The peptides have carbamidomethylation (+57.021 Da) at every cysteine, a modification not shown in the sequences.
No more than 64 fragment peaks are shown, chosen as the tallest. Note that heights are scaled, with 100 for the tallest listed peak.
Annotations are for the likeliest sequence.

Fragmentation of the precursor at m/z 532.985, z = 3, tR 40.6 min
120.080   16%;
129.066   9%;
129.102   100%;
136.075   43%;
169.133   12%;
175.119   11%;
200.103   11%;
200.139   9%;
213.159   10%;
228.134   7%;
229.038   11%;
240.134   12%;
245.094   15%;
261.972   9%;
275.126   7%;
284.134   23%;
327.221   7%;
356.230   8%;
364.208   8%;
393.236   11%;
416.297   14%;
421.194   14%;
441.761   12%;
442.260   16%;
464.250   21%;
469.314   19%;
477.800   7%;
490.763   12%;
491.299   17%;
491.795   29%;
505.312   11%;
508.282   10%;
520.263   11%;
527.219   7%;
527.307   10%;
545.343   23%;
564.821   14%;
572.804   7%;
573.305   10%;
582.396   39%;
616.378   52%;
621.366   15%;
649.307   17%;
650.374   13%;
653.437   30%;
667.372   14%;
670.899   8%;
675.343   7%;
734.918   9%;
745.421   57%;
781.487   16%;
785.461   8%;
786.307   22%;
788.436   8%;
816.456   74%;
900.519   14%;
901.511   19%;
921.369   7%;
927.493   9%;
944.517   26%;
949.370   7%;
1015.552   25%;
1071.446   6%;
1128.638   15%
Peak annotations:
b2-H2O²⁺ 120.080
y1 175.119
internal AQ 200.103
y3-NH3²⁺ 200.139
internal VL 213.159
internal QV 228.134
b2-NH3 240.134
b6²⁺ 327.221
b3 356.230
y6-H2O²⁺ 364.208
y3 416.297
y8-NH3²⁺ 464.250
b4 469.314
y9²⁺ 508.282
precursor-NH3³⁺ 527.307
y4 545.343
y10²⁺ 564.821
b5 582.396
y5 616.378
y11²⁺ 621.366
b6 653.437
y12²⁺ 670.899
y13²⁺ 734.918
y6 745.421
b7 781.487
y7 816.456
y8-NH3 927.493
y8 944.517
y9 1015.552
y10 1128.638
ID: KQVLLAQAEAEKIR, 0.99
Elemental formula: C70H125N21O21; Calculated mass: 1595.9359 Da; Intensity explained: 52%; Bonds covered: 12 of 13; From protein: Flotillin-2 (FLOT2, Q14254); Position in protein: 307-320; Species: Homo sapiens

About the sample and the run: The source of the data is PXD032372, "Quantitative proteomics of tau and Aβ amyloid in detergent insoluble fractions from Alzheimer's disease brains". Source organism: Homo sapiens. Experimental condition: material: frontal cortex; clinical group: Alzheimer's disease. Peptides were generated by digestion with Lys-N. Data were collected with HCD fragmentation on Orbitrap Eclipse.